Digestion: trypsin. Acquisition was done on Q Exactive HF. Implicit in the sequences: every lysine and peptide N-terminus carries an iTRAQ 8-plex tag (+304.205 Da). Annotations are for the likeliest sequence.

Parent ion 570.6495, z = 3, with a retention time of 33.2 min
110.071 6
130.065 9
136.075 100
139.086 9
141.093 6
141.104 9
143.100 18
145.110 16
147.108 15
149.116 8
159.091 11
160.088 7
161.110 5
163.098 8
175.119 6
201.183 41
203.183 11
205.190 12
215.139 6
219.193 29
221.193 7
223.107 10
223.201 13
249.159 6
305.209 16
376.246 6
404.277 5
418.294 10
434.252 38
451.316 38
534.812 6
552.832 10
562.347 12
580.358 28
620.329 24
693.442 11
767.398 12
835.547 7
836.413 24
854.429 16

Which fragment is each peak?
136.075 imm Y
159.091 imm W
305.209 whole tag
434.252 b1
451.316 y1
562.347 y2-H2O
580.358 y2
620.329 b2
693.442 y3
767.398 b3
836.413 b4-H2O
854.429 b4

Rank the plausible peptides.
EWFSYLEK 0.99

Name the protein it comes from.
Astrocytic phosphoprotein PEA-15 (A0A3Q1FWW5), residues 44 to 51.

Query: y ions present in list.
y1, y2 and y3.